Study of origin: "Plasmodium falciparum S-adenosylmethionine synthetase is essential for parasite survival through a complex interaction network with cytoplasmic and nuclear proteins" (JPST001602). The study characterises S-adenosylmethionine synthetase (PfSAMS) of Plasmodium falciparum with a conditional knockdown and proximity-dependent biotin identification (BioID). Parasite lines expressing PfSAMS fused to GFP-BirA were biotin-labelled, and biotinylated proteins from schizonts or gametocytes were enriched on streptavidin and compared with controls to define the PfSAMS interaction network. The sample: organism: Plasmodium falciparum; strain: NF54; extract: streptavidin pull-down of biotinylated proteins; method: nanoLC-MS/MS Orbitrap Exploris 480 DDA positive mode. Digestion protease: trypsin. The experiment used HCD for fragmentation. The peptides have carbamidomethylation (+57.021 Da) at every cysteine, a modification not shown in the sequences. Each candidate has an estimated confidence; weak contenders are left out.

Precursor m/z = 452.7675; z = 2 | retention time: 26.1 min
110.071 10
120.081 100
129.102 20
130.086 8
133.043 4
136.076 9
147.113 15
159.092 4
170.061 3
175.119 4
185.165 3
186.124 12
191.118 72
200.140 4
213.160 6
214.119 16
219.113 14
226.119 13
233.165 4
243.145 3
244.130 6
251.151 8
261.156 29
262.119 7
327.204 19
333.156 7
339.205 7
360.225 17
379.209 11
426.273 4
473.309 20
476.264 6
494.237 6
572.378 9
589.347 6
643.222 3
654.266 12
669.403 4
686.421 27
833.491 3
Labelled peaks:
m/z 120.081: immonium F
m/z 129.102: y(1)-H2O
m/z 130.086: y(1)-NH3
m/z 147.113: y(1)
m/z 185.165: VL-CO internal
m/z 186.124: NV-CO internal
m/z 191.118: a(2)
m/z 213.160: VL internal
m/z 214.119: NV internal
m/z 219.113: b(2)
m/z 243.145: y(2)-H2O
m/z 244.130: y(2)-NH3
m/z 261.156: y(2)
m/z 262.119: FN internal
m/z 327.204: NVL internal
m/z 333.156: b(3)
m/z 360.225: y(3)
m/z 426.273: NVLV internal
m/z 473.309: y(4)
m/z 572.378: y(5)
m/z 686.421: y(6)
m/z 833.491: y(7)
Best hit: AFNVLVNK
Confidence: 99%
Molecular formula: C42H69N11O11
Error: +2.9 ppm
Share of listed intensity explained: 78%
Measured neutral mass: 903.520 Da
Order not shown by the fragments: none
Probable co-eluting peptide: IHPQIICDGFR, charge 3, m/z 452.57; its peaks: y(1) 175.119, b(2) 251.151, y(3) 379.209, b(4) 476.264, y(4) 494.237, b(5) 589.347, y(5) 654.266